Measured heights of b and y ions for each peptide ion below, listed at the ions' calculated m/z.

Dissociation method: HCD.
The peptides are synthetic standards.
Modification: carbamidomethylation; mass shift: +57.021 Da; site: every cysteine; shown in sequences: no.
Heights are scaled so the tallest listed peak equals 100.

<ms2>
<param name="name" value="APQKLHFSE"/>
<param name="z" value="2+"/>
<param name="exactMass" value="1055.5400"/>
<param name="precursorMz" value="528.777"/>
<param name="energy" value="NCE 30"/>
<peak_mz>148.060 169.097 235.092 297.156 382.161 411.735 425.251 444.732 455.251 493.259 519.220 538.335 632.304 675.394 760.399 822.462 888.457 985.510</peak_mz>
<rel>5 11 15 4 8 13 2 4 18 100 8 4 6 10 10 6 14 5</rel>
<ion>"y1" "b2" "y2" "b3" "y3" "b7^2" "b4" "y7^2" "b8^2" "y8^2" "y4" "b5" "y5" "b6" "y6" "b7" "y7" "y8"</ion>
</ms2>

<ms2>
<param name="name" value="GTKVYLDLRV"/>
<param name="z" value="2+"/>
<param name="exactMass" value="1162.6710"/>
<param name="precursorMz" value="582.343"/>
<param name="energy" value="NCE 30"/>
<peak_mz>159.076 274.187 287.171 386.240 387.271 502.298 503.308 523.803 549.303 553.832 615.382 662.387 777.414 778.446 877.514 1005.609</peak_mz>
<rel>5 3 14 42 55 12 32 5 9 3 20 3 10 100 55 5</rel>
<ion>"b2" "y2" "b3" "b4" "y3" "y4" "y8^2" "b9^2" "b5" "y9^2" "y5" "b6" "b7" "y6" "y7" "y8"</ion>
</ms2>

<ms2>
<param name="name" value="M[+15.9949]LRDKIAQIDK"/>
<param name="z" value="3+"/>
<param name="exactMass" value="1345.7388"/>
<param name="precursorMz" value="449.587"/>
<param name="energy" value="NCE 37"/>
<peak_mz>147.113 261.127 262.140 287.663 330.679 375.224 387.221 417.228 422.739 486.768 503.282 532.255 543.817 574.320 600.359 660.350 687.404 773.434 844.471 972.530</peak_mz>
<rel>78 4 100 1 5 63 11 4 6 2 16 19 3 75 3 51 10 6 4 3</rel>
<ion>"y1" "b2" "y2" "y5^2" "b5^2" "y3" "b6^2" "b3" "b7^2" "b8^2" "y4" "b4" "y9^2" "y5" "y10^2" "b5" "y6" "b6" "b7" "b8"</ion>
</ms2>

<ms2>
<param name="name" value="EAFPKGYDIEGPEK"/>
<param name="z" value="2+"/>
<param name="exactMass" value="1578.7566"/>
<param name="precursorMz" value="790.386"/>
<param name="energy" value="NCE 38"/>
<peak_mz>147.113 201.087 276.155 373.208 430.230 559.272 568.285 616.812 672.356 690.346 787.383 908.415 950.447 1007.468 1021.499 1135.563 1207.563 1232.616 1379.684</peak_mz>
<rel>34 62 11 39 100 36 26 31 29 8 17 4 18 81 3 29 3 35 4</rel>
<ion>"y1" "b2" "y2" "y3" "y4" "y5" "y10^2" "y11^2" "y6" "y12^2" "y7" "b8" "y8" "y9" "b9" "y10" "b11" "y11" "y12"</ion>
</ms2>

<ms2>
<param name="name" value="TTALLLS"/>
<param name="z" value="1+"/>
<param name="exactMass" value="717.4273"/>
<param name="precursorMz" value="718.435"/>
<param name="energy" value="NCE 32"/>
<peak_mz>203.103 219.134 274.140 332.218 387.224 445.302 500.308 613.392</peak_mz>
<rel>9 9 80 2 100 2 44 5</rel>
<ion>"b2" "y2" "b3" "y3" "b4" "y4" "b5" "b6"</ion>
</ms2>